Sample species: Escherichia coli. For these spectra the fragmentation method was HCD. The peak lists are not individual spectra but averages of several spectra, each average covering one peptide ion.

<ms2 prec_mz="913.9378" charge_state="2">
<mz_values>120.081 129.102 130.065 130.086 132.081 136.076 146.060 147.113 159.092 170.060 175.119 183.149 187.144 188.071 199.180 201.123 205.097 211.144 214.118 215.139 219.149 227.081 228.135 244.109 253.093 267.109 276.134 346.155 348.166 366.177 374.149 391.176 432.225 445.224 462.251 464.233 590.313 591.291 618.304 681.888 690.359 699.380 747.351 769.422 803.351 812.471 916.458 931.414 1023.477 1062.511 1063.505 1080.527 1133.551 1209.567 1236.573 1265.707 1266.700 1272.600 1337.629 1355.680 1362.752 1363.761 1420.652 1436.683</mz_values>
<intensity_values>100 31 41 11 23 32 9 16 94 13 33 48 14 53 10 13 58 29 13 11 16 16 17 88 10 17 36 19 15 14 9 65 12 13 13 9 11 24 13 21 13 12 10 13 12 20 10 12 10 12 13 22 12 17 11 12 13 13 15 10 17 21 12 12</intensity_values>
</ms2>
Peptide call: WGFVGAPLHDPC[Carbamidomethyl]TIAW
Conf.: probable
PTMs: carbamidomethylation on C12
Chemical formula: C87H119N21O21S
Monoisotopic mass: 1825.8610 Da
Cleavages seen: 6 of 15
From protein: Pyrimidine-specific ribonucleoside hydrolase RihA (rihA, P41409)
Protein positions: 232-247
Matched peaks:
Imm-F: 120.081
Imm-W: 159.092
y1: 205.097
int(VGA): 228.135
b2: 244.109
y2: 276.134
int(LHD): 366.177
b3: 391.176
a6: 590.313
b6: 618.304
y6: 747.351
b10-H2O: 1062.511
b10-H2O iso1: 1063.505
b10: 1080.527
y10: 1209.567
b13-H2O: 1420.652